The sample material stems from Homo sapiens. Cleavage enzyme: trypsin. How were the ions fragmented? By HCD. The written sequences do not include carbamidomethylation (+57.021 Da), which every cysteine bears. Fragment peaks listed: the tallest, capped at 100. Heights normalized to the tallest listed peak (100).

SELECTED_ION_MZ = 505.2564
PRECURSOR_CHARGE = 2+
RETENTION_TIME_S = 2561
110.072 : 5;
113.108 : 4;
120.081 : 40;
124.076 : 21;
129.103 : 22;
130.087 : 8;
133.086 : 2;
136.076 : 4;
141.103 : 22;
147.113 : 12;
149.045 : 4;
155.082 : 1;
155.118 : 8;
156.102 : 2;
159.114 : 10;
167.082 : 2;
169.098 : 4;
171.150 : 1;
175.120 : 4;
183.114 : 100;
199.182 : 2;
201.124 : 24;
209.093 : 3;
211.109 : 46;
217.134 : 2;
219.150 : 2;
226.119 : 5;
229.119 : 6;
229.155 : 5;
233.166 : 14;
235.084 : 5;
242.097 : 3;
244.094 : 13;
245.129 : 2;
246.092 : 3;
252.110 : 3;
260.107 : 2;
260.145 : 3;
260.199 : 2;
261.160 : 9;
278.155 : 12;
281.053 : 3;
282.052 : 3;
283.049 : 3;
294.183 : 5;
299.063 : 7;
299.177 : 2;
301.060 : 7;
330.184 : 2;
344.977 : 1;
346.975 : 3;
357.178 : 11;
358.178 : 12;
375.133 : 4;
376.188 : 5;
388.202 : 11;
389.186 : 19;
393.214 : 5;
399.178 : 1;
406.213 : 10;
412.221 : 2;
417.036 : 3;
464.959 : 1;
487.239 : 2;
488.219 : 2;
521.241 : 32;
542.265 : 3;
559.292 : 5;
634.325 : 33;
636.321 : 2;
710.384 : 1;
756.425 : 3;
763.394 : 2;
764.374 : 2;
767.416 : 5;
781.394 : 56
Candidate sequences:
* (ac)-SVFLDQMK (prob. 99%)
Mods: acetylation on the N-terminus
Monoisotopic mass: 1008.4950 Da
Bonds covered: 6 of 7
Measured neutral mass: 1008.498 Da
Assignments:
120.081 → imm. F
129.103 → y1-H2O
130.087 → y1-NH3
147.113 → y1
201.124 → a2
211.109 → b2-H2O
229.119 → b2
233.166 → internal FL-CO
244.094 → internal DQ
260.107 → internal QM
260.145 → y2-H2O
261.160 → internal FL
278.155 → y2
357.178 → internal LDQ
358.178 → b3-H2O
375.133 → internal DQM
376.188 → b3
388.202 → y3-H2O
389.186 → y3-NH3
406.213 → y3
488.219 → internal LDQM
521.241 → y4
634.325 → y5
764.374 → y6-NH3
781.394 → y6